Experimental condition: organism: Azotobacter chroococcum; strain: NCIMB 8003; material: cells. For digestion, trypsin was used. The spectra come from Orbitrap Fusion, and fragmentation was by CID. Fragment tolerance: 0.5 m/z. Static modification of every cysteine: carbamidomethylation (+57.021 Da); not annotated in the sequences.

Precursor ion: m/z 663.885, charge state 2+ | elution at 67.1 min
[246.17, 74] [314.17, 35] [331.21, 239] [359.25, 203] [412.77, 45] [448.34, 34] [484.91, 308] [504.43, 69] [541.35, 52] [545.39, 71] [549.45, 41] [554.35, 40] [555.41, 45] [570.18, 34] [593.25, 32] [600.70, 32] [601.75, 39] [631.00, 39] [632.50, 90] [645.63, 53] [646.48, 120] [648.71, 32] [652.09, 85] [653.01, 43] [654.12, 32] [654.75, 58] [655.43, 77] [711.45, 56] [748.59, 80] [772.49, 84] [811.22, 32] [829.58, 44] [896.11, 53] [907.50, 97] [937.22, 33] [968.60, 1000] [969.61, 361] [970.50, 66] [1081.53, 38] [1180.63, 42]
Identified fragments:
m/z 246.17: b3
m/z 331.21: a4
m/z 359.25: b4
m/z 484.91: y9^2
m/z 541.35: y10^2
m/z 545.39: y5
m/z 555.41: b6
m/z 772.49: y7
m/z 968.60: y9
m/z 969.61: y9 M+1
m/z 1180.63: b12
Assignment: GMGLPVVQDIVAK - secure, 98%
Elemental formula: C59H103N15O17S
Calculated mass: 1325.7377 Da
Order not fixed by the main ion series: G1-G3, P5-V6, V7-Q8, D9-A12